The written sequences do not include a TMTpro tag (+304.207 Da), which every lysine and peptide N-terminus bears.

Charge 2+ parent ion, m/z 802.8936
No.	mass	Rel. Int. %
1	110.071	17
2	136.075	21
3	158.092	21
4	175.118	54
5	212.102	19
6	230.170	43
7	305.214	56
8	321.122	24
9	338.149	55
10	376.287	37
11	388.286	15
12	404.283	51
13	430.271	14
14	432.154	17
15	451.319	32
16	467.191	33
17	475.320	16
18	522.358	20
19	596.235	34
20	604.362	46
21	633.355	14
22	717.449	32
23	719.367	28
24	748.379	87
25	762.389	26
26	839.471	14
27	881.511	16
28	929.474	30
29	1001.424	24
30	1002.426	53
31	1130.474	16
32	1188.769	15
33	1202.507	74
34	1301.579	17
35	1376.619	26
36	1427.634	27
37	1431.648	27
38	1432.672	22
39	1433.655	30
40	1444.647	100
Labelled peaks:
175.118: y1+ +R
338.149: y2+ +M[Dioxidation]
467.191: y3+ +E
596.235: y4+ +E
1001.424: y7+ +LYE
1130.474: y8+ +E
404.283: b1+ +V
475.320: b2+ +A
604.362: b3+ +E
717.449: b4+ +L
158.092: y1-NH3+
321.122: y2-NH3+
376.287: a1+
136.075: Imm-Y
305.214: whole tag
Interpretation: VAELYEEEM[Dioxidation]R (0.90)
Mods: dioxidation on M9
Molecular formula: C62[13C]7H110N14[15N]2O25S
Calculated mass: 1603.7724 Da
Share of listed intensity explained: 40%
From protein: Desmin (Des, P31001)
Residues the ladder does not order: Y5-E6

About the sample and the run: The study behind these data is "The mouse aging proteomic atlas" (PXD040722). Sample origin: Mus musculus. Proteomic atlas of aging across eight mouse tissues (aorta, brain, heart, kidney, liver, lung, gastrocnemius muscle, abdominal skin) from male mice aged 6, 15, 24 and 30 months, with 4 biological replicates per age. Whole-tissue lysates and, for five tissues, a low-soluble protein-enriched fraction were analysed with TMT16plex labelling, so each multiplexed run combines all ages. Sample conditions: strain: C57BL/6J; genotype: wild type; mixed in run: ages 6, 15, 24 and 30 months. Protein cleavage by trypsin. Analysis was carried out on Orbitrap Fusion Lumos.